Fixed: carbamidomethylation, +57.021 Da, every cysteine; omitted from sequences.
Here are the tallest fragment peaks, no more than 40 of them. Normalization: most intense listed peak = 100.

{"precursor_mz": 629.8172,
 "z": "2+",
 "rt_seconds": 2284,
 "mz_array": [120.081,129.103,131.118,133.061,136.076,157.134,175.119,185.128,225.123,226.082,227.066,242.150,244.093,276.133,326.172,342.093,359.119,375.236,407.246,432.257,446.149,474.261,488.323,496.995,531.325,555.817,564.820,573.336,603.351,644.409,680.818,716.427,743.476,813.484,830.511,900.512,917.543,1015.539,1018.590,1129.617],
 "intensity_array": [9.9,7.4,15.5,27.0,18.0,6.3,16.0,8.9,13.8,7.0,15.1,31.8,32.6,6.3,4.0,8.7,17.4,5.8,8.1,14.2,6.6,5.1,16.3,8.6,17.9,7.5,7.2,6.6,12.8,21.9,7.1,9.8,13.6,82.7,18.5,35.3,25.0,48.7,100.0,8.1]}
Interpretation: DQDSPLDLTVR
Match confidence: high
Modified residues: none
Calculated monoisotopic mass: 1257.6201 Da
Precursor mass error: -0.2 ppm
Share of listed intensity explained: 45%
Backbone bonds with an ion: 8 of 10
Source protein: Ligand-dependent corepressor (LCOR, Q96JN0)
Protein positions: 60-70
Species: Homo sapiens
Precursor neutral mass: 1257.620 Da
Order taken from the database: D1-Q2, T9-V10
Assignments: [(175.119, "y1"), (375.236, "y3"), (488.323, "y4"), (603.351, "y5"), (716.427, "y6"), (813.484, "y7"), (407.246, "y7++"), (900.512, "y8"), (1015.539, "y9"), (244.093, "b2"), (359.119, "b3"), (446.149, "b4"), (226.082, "b2-H2O"), (227.066, "b2-NH3"), (342.093, "b3-NH3"), (326.172, "internal PLD")]

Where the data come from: Species sampled: Homo sapiens. Fragmentation method: HCD.